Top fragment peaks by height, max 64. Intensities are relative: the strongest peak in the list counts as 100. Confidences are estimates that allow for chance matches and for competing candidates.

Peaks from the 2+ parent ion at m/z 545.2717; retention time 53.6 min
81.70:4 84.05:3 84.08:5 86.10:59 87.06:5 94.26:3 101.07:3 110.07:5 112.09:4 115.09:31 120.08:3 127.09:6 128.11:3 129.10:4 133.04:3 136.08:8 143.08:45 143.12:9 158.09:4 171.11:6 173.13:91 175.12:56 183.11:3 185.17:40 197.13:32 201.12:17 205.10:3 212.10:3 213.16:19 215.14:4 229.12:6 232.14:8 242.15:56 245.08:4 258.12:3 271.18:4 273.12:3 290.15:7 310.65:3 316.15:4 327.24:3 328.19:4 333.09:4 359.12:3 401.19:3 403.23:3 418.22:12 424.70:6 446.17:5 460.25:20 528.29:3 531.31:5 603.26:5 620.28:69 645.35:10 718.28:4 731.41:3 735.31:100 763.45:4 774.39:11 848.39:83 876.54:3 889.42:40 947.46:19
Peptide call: AAVLDC(+57.02)GIDR
Certainty: very strong
Mods: carbamidomethylation on C6 | Elemental formula: C44H76N14O16S | Mass error: +0.4 ppm | Share of listed intensity explained: 69% | Bond coverage: 8 of 9 | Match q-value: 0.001 | Organism: Methanococcus maripaludis | Neutral mass: 1088.529 Da | Cleavage: one end was not made by the enzyme
Fragment assignments: 86.10 -> imm. L/I | 112.09 -> imm. R-NH3 | 115.09 -> a2 | 133.04 -> imm. C(cam) | 143.08 -> b2 | 143.12 -> internal AV-CO | 158.09 -> y1-NH3 | 171.11 -> internal AV | 175.12 -> y1 | 185.17 -> internal VL-CO | 201.12 -> internal LD-CO | 213.16 -> internal VL | 229.12 -> internal LD | 242.15 -> b3 | 273.12 -> y2-NH3 | 290.15 -> y2 | 310.65 -> y5^2 | 328.19 -> internal VLD | 333.09 -> internal DC(+57.02)G | 403.23 -> y3 | 424.70 -> y7^2 | 446.17 -> internal LDC(+57.02)G | 460.25 -> y4 | 603.26 -> y5-NH3 | 620.28 -> y5 | 718.28 -> y6-NH3 | 735.31 -> y6 | 848.39 -> y7 | 947.46 -> y8

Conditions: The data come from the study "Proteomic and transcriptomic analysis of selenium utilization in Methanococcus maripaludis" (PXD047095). The sample material stems from Methanococcus maripaludis. Cell pellets lysed in urea/thiourea, reduced with DTT, alkylated with iodoacetamide, trypsin digested, ZipTip C18 desalted; nanoLC on Acclaim PepMap C18 with label-free DDA on a Q Exactive HF via NanoMate. The sample: strain: JJ (DSM 2067); genome: CP026606; material: cells; medium: McSe medium. The protease here was trypsin. Fragmentation was carried out by HCD.